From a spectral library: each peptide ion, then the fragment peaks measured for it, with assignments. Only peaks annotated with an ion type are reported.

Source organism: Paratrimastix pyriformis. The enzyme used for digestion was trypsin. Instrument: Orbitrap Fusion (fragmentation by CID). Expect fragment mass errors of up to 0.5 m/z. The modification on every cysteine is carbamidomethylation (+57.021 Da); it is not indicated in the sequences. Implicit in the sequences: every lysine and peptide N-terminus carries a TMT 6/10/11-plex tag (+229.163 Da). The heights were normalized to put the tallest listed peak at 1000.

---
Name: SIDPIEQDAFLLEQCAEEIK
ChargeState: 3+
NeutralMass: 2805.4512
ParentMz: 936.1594
peaks:
- [376.30, 1000, "y1+"]
- [377.36, 155, "y1+ M+1"]
- [489.44, 286, "y2+"]
- [545.17, 140, "b3+"]
- [564.34, 89, "b8++"]
- [618.29, 192, "y3+"]
- [664.45, 96, "b10-H2O++"]
- [673.25, 229, "b10++"]
- [729.29, 92, "y4-H2O+"]
- [730.18, 325, "b11++"]
- [747.28, 207, "y4+"]
- [755.34, 156, "b5+"]
- [786.92, 181, "b12++"]
- [800.40, 46, "y5-H2O+"]
- [818.36, 178, "y5+"]
- [819.55, 50, "y5+ M+1"]
- [897.83, 108, "y13++"]
- [978.36, 154, "y6+"]
- [979.39, 78, "y6+ M+1"]
- [995.33, 515, "b15++"]
- [1030.76, 108, "b16++"]
- [1095.38, 132, "b17++"]
- [1106.46, 139, "y7+"]
- [1107.58, 63, "y7+ M+1"]
- [1150.77, 137, "b18-H2O++"]
- [1159.48, 58, "b18++"]
- [1198.72, 171, "b9+"]
- [1215.97, 75, "b19++"]
- [1345.77, 306, "b10+"]
- [1346.84, 140, "b10+ M+1"]
- [1458.81, 192, "b11+"]
- [1571.85, 225, "b12+"]
- [1572.92, 237, "b12+ M+1"]
- [1828.91, 50, "b14+"]
- [1830.06, 53, "b14+ M+1"]
Reliability: near certain, 99%

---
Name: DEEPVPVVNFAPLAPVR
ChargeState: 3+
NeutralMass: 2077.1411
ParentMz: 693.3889
peaks:
- [326.84, 67, "y6++"]
- [371.25, 92, "y3+"]
- [442.30, 58, "y4+"]
- [533.43, 83, "y10-H2O++"]
- [547.95, 172, "b8++"]
- [603.21, 42, "b3+"]
- [640.30, 214, "y12++"]
- [652.34, 663, "y6+"]
- [653.35, 276, "y6+ M+1"]
- [678.64, 1000, "b10++"]
- [713.75, 149, "b11++"]
- [723.37, 259, "y7+"]
- [724.42, 106, "y7+ M+1"]
- [799.39, 434, "b5+"]
- [800.34, 208, "b5+ M+1"]
- [854.69, 240, "b14++"]
- [870.46, 62, "y8+"]
- [871.53, 44, "y8+ M+1"]
- [984.62, 79, "y9+"]
- [985.59, 39, "y9+ M+1"]
- [995.42, 64, "b7+"]
- [996.42, 47, "b7+ M+1"]
- [1094.65, 41, "b8+"]
- [1208.59, 14, "b9+"]
- [1279.85, 22, "y12+"]
- [1280.71, 13, "y12+ M+1"]
Reliability: near certain, 99%

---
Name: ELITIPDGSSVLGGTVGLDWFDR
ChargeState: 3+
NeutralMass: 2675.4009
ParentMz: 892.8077
peaks:
- [437.17, 68, "y3+"]
- [585.44, 95, "b3+"]
- [623.55, 97, "y4+"]
- [662.28, 307, "b11-H2O++"]
- [686.31, 84, "b4+"]
- [727.94, 117, "b12++"]
- [738.21, 479, "y5+"]
- [756.53, 230, "b13++"]
- [781.49, 94, "b5-H2O+"]
- [785.11, 132, "b14++"]
- [799.42, 679, "b5+"]
- [800.56, 242, "b5+ M+1"]
- [835.85, 102, "b15++"]
- [876.21, 1000, "b16-H2O++"]
- [908.46, 606, "y7+"]
- [909.48, 165, "y7+ M+1"]
- [913.50, 143, "b17++"]
- [939.81, 89, "y18++"]
- [969.99, 145, "b18++"]
- [1007.50, 166, "y8+"]
- [1008.57, 91, "y8+ M+1"]
- [1155.64, 70, "b9+"]
- [1222.51, 55, "y11+"]
Reliability: near certain, 99%